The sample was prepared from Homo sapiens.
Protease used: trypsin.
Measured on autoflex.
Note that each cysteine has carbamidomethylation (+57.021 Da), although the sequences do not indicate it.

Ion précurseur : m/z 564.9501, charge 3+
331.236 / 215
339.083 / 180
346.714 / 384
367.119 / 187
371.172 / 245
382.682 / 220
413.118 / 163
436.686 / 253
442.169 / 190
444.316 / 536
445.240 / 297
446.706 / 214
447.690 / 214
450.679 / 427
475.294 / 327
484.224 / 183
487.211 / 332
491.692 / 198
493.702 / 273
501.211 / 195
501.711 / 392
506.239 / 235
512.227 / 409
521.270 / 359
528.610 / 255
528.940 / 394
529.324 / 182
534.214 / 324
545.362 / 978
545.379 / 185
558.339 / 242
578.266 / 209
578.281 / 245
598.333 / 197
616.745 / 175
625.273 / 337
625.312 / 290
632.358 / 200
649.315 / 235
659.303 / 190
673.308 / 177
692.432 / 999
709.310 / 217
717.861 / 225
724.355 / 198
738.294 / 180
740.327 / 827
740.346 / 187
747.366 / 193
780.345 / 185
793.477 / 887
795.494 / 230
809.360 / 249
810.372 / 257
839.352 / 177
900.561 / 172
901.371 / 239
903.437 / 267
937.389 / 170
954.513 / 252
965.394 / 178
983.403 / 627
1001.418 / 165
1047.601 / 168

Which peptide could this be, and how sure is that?
YPHNLDCTFTILAK
Probability correct: 99%
Runners-up: n/a

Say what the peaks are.
y3 331.24
y6++ 346.71
b7-NH3++ 442.17
y4 444.32
b7++ 450.68
b8++ 501.21
b4 512.23
y5 545.36
b10-NH3++ 616.75
b10++ 625.27
b5 625.31
b11-NH3++ 673.31
y6 692.43
b6 740.33
y7 793.48
b8-H2O 983.40
b8 1001.42

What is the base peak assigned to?
The signal at m/z 692.432 corresponds to y6, namely the last 6 residues (FTILAK), charge 1+.